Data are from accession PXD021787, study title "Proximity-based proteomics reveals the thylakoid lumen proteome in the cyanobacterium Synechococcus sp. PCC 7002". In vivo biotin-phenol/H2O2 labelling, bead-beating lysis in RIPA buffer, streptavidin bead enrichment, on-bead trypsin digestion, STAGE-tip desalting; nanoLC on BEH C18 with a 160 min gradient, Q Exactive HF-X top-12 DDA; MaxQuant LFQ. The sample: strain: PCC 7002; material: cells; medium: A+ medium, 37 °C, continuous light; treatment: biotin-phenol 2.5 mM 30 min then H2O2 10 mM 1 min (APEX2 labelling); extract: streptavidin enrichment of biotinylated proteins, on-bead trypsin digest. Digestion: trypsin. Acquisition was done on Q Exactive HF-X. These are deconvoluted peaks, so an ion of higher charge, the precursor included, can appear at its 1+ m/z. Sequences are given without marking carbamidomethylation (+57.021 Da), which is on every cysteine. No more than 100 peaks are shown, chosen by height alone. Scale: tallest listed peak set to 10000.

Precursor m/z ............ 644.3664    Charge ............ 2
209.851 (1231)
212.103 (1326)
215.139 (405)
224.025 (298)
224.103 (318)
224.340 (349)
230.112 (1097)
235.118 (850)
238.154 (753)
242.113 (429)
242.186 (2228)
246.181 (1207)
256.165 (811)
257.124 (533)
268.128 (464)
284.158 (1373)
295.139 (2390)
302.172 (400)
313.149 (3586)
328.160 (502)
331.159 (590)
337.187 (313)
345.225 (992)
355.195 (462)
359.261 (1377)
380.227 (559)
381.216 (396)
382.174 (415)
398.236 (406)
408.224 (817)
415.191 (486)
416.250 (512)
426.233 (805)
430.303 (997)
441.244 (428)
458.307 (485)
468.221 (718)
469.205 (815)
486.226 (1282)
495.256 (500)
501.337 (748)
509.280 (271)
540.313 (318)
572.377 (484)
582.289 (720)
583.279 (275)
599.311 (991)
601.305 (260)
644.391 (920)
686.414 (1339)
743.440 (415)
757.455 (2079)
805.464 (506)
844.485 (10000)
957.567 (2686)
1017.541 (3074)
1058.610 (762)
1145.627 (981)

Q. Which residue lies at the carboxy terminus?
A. Lysine, K.

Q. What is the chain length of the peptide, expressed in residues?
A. It has 14 residues.

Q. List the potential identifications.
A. AASTISANAAAIVK [almost certain]

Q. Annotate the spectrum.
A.
212.103: b(3)-H2O
215.139: internal TI
230.112: b(3)
246.181: y(2)
256.165: internal AAI
257.124: internal ANA
284.158: internal STI-H2O
302.172: internal STI
313.149: b(4)-H2O
328.160: internal ANAA
331.159: b(4)
359.261: y(3)
426.233: b(5)-H2O
430.303: y(4)
501.337: y(5)
572.377: y(6)
686.414: y(7)
757.455: y(8)
844.485: y(9)
957.567: y(10)
1058.610: y(11)

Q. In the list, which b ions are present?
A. b3 and b4.